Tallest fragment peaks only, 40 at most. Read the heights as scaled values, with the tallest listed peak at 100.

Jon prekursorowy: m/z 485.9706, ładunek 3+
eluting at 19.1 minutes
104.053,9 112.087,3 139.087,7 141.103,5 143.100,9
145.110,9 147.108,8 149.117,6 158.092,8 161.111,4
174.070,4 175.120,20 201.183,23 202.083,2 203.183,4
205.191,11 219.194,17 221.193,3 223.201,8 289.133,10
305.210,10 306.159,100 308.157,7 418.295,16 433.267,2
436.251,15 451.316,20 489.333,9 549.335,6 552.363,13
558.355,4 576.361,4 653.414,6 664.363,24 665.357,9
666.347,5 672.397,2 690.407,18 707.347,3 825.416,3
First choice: (+304.21)-LASNLTTK(+304.21), 0.99
Modified residues: an iTRAQ 8-plex tag on the N-terminus and an iTRAQ 8-plex tag on K8 | Molecular formula: C50[13C]14H114N16[15N]2O19 | Error: -1.3 ppm | Explained intensity: 23% | Source protein: Ubiquinol-cytochrome c reductase core protein 2b (A0A3Q1GZ43) | Taxon: Acanthochromis polyacanthus | Precursor neutral mass: 1454.890 Da | Stretches of unproven order: none
Ions assigned: y(1) (451.316) | y(2) (552.363) | y(3) (653.414) | b(1) (418.295) | b(2) (489.333) | b(3) (576.361) | b(4) (690.407) | b(3)-H2O (558.355) | b(4)-H2O (672.397) | intact tag (305.210)

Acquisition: Biological source: Acanthochromis polyacanthus. The digest was prepared with trypsin. Tandem mass spectra were obtained on Q Exactive HF.